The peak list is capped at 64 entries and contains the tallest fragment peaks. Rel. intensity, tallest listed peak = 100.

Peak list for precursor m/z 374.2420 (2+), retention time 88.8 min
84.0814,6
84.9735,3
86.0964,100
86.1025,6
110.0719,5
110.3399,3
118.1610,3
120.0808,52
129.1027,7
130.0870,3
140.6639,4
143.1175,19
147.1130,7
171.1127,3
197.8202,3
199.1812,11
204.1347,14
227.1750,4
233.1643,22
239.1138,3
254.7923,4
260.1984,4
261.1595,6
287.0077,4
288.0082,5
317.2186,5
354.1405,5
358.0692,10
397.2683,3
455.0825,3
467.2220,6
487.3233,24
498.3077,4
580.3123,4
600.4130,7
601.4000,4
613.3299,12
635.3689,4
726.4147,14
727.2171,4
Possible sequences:
  FLLGLGK | probable, 95%
Molecular formula: C37H62N8O8; Explained intensity: 71%; Bond coverage: 5 of 6; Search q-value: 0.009; Species: Mus musculus; Observed mass: 746.469 Da; Order not shown by the fragments: L3-G4
Assigned peaks: Imm-K-NH3 = 84.0814; Imm-L/I = 86.0964; Imm-F = 120.0808; y1-H2O+ = 129.1027; y1-NH3+ = 130.0870; int. LG-CO = 143.1175; y1+ = 147.1130; int. LG = 171.1127; int. LL-CO = 199.1812; y2+ = 204.1347; int. LL = 227.1750; a2+ = 233.1643; b2+ = 261.1595; y3+ = 317.2186; y5+ = 487.3233; y6+ = 600.4130

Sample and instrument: Organism of origin: Mus musculus. Protease for the digest: trypsin. The fragmentation method was HCD, and the measurements were made on Orbitrap Exploris 480.